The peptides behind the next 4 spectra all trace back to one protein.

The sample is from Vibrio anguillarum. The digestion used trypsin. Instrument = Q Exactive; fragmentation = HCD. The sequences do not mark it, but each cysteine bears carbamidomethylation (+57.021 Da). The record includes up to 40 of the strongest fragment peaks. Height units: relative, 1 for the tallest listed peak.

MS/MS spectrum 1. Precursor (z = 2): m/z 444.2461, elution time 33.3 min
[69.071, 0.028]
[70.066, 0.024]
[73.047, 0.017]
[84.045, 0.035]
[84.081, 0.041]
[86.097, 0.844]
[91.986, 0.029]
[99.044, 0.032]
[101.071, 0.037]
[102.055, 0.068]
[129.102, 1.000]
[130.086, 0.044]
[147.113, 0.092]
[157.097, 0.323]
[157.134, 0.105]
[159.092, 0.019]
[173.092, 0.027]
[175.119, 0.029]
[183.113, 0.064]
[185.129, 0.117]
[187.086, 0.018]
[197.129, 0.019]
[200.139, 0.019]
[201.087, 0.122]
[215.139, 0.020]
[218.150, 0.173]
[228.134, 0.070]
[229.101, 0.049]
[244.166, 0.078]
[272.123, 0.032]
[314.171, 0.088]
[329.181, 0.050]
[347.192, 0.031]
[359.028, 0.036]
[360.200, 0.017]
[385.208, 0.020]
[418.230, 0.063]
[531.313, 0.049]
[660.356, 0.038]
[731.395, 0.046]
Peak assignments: 129.102 -> a1 | 86.097 -> imm. L/I | 157.097 -> b1 | 218.150 -> y2 | 201.087 -> int. AE | 185.129 -> int. LA | 157.134 -> int. LA-CO | 147.113 -> y1 | 314.171 -> int. AEL | 228.134 -> b2 | 102.055 -> imm. E | 418.230 -> y4 | 329.181 -> a3 | 531.313 -> y5 | 731.395 -> y7 | 130.086 -> y1-NH3 | 84.081 -> imm. K-NH3 | 660.356 -> y6 | 84.045 -> imm. E-H2O | 272.123 -> int. AEA | 347.192 -> y3 | 173.092 -> int. AE-CO | 385.208 -> int. AELA | 200.139 -> a2
Candidate: (+43.01)-IAELAEAK [fairly confident]

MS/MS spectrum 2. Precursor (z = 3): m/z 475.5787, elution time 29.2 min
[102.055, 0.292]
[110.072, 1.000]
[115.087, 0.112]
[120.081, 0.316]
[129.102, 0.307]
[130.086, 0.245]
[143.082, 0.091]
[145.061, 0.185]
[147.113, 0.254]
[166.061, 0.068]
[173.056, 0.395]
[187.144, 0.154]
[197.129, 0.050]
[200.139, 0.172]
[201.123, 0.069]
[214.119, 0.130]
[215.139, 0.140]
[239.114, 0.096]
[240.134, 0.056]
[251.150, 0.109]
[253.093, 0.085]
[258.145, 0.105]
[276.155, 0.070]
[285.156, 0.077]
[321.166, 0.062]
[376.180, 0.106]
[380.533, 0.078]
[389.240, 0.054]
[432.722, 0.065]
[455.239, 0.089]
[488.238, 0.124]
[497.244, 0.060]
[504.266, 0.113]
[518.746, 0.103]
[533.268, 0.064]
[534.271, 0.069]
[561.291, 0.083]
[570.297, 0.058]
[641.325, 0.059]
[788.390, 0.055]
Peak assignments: 110.072 -> imm. H | 173.056 -> b1 | 120.081 -> imm. F | 129.102 -> y1-H2O | 102.055 -> imm. E | 147.113 -> y1 | 130.086 -> y1-NH3 | 145.061 -> a1 | 187.144 -> int. TI-CO | 215.139 -> int. TI | 504.266 -> y4 | 251.150 -> int. IH | 258.145 -> a2 | 518.746 -> b8 2+ | 239.114 -> int. HT | 253.093 -> int. HD | 561.291 -> y9-H2O 2+ | 380.533 -> y9 3+ | 276.155 -> y2 | 321.166 -> y5 2+ | 641.325 -> y5 | 570.297 -> y9 2+ | 788.390 -> y6 | 389.240 -> y3 | 197.129 -> int. TI-H2O
Candidate: (+43.01)-EIHTIFHDLEK [fairly confident]

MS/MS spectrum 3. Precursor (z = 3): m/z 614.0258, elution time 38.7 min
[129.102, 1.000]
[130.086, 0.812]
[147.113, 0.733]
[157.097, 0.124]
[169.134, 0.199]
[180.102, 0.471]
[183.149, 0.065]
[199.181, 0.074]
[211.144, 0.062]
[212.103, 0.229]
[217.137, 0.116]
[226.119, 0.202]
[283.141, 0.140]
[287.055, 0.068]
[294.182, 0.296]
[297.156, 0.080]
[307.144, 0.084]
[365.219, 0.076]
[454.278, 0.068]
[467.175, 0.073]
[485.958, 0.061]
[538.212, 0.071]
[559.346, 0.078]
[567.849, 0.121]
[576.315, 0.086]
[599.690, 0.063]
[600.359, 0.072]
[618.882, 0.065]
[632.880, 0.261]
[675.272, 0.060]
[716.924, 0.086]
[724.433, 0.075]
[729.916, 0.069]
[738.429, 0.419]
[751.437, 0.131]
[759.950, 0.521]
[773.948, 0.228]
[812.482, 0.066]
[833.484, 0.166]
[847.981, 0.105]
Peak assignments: 129.102 -> a1 | 130.086 -> y1-NH3 | 147.113 -> y1 | 738.429 -> b12 2+ | 294.182 -> y2 | 632.880 -> b10 2+ | 212.103 -> int. PN | 773.948 -> b13 2+ | 833.484 -> y14-H2O 2+ | 283.141 -> int. PNA | 157.097 -> b1 | 576.315 -> y5 | 559.346 -> b9 2+ | 365.219 -> y3 | 729.916 -> b12-NH3 2+ | 454.278 -> b7 2+ | 183.149 -> int. PI-CO | 211.144 -> int. PI | 485.958 -> y12 3+
Candidate: (+43.01)-LIDRPIRPLFPNAFK [fairly confident]

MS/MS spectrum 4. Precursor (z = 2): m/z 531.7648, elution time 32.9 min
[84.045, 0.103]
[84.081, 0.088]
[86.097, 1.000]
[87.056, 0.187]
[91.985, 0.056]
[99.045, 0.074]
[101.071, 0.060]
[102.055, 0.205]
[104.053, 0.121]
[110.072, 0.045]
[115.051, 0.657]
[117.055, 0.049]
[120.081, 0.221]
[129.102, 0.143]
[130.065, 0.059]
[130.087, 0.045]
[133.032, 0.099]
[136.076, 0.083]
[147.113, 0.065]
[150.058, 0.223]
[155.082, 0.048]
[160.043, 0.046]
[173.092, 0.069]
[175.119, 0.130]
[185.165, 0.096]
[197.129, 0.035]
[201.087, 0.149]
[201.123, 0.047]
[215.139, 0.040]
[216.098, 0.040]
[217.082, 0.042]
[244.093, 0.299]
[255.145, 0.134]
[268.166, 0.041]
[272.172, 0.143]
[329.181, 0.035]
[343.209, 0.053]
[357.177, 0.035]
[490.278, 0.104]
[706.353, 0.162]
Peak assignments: 86.097 -> imm. L/I | 115.051 -> b1 | 244.093 -> b2 | 120.081 -> imm. F | 102.055 -> imm. E | 87.056 -> a1 | 706.353 -> y6 | 272.172 -> y2 | 255.145 -> y2-NH3 | 175.119 -> y1 | 490.278 -> y4 | 84.045 -> imm. E-H2O | 343.209 -> y3 | 201.123 -> int. IS | 217.082 -> int. SE | 216.098 -> a2 | 329.181 -> a3 | 357.177 -> b3
Candidate: (+43.01)-AEISEFAPR [fairly confident]

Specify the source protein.
Polyribonucleotide nucleotidyltransferase (pnp, A0ABR9Z6Z0).

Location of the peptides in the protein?
LIDRPIRPLFPNAFK (95-109), IAELAEAK (247-254), EIHTIFHDLEK (293-303), AEISEFAPR (547-555).

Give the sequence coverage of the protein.
43 of 708 amino acid residues (6%).